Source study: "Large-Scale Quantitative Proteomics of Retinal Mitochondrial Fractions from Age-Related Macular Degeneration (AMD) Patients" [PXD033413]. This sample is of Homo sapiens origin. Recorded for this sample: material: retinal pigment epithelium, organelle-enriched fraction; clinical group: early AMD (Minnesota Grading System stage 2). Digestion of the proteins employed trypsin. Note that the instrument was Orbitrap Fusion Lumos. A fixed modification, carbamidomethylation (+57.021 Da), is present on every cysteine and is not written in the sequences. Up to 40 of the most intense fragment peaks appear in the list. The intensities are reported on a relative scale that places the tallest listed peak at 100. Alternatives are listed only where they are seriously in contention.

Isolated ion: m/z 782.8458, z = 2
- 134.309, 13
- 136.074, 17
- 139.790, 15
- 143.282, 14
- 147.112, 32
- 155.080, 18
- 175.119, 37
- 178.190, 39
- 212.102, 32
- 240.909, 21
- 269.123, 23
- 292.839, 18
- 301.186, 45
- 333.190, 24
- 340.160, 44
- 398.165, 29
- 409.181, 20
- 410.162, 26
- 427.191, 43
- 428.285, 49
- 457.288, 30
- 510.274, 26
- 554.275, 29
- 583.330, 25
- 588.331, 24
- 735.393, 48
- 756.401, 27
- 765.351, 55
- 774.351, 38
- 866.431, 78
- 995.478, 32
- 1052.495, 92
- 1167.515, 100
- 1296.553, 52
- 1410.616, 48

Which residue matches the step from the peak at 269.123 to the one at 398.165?
Observed difference: 129.042. Matching residue: glutamate (E). Residue mass: 129.043.

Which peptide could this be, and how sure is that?
GPNEDGEMFMRPGK 0.99

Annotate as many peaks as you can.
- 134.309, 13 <unassigned>
- 136.074, 17 <unassigned>
- 139.790, 15 <unassigned>
- 143.282, 14 <unassigned>
- 147.112, 32 <y1>
- 155.080, 18 <b2>
- 175.119, 37 <unassigned>
- 178.190, 39 <unassigned>
- 212.102, 32 <internal-PN>
- 240.909, 21 <unassigned>
- 269.123, 23 <b3>
- 292.839, 18 <unassigned>
- 301.186, 45 <y3>
- 333.190, 24 <unassigned>
- 340.160, 44 <unassigned>
- 398.165, 29 <b4>
- 409.181, 20 <unassigned>
- 410.162, 26 <unassigned>
- 427.191, 43 <unassigned>
- 428.285, 49 <unassigned>
- 457.288, 30 <y4>
- 510.274, 26 <unassigned>
- 554.275, 29 <unassigned>
- 583.330, 25 <unassigned>
- 588.331, 24 <y5>
- 735.393, 48 <y6>
- 756.401, 27 <unassigned>
- 765.351, 55 <unassigned>
- 774.351, 38 <unassigned>
- 866.431, 78 <y7>
- 995.478, 32 <y8>
- 1052.495, 92 <y9>
- 1167.515, 100 <y10>
- 1296.553, 52 <y11>
- 1410.616, 48 <y12>

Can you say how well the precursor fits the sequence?
Theoretical m/z = 782.8478, thus error = -2.5 ppm.